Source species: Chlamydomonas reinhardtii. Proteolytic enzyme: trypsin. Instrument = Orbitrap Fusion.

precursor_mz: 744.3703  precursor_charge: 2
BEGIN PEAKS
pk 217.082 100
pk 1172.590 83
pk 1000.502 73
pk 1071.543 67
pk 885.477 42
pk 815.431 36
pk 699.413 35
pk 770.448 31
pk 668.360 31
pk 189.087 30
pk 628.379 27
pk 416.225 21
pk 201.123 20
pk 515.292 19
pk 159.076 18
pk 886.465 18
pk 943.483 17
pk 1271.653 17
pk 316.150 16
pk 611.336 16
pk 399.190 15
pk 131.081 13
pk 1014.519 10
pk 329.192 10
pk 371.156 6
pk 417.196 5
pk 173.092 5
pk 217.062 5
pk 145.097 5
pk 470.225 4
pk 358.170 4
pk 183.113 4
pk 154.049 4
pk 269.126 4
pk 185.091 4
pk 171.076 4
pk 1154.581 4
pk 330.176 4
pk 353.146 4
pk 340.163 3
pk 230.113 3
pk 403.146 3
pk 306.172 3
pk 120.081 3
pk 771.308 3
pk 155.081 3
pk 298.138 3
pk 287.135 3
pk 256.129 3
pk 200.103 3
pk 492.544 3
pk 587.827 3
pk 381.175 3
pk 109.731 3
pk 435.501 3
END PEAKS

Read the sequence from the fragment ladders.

Precursor (2+) at m/z 744.3703: neutral mass 1486.726 Da.

y series, read from the C-terminus, starting from water plus a proton (19.018):
y? 329.192: +310.174 = a gap, not read here
y? 416.225: +87.033 = S
y? 515.292: +99.067 = V
y? 628.379: +113.087 = L/I
y? 699.413: +71.034 = A
y? 770.448: +71.035 = A
y? 885.477: +115.029 = D
y? 1000.502: +115.025 = D
y? 1071.543: +71.041 = A
y? 1172.590: +101.047 = T
y? 1271.653: +99.063 = V
Last y -> MH+ (whole peptide): 216.08 = tentatively D + T, or E + S, order unknown

b ions, from the N-terminus, starting at a proton (1.007):
b2 217.082: +216.075 = tentatively D + T, or E + S, order unknown
b3 316.150: +99.068 = V
b4 417.196: +101.046 = T

Partial sequence: [216.075]VTADDAALVS[310.174]. Read L as L or I.

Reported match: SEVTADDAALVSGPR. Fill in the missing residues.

216.075: SE, 216.075 by calculation
310.174: GPR, 310.175 by calculation
The peptide's calculated mass is 1486.726 Da.

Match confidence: 0.99
Ions assigned: 329.19: y3; 416.23: y4; 515.29: y5; 628.38: y6; 699.41: y7; 770.45: y8; 885.48: y9; 1000.50: y10; 1071.54: y11; 1172.59: y12; 1271.65: y13; 217.08: b2; 316.15: b3; 417.20: b4; 1154.58: y12-H2O; 298.14: b3-H2O; 399.19: b4-H2O; 470.23: b5-H2O; 771.31: b8-H2O; 189.09: a2; 145.10: int. TA-CO; 155.08: int. GP; 173.09: int. TA; 183.11: int. VT-H2O; 201.12: int. VT; 403.15: int. TADD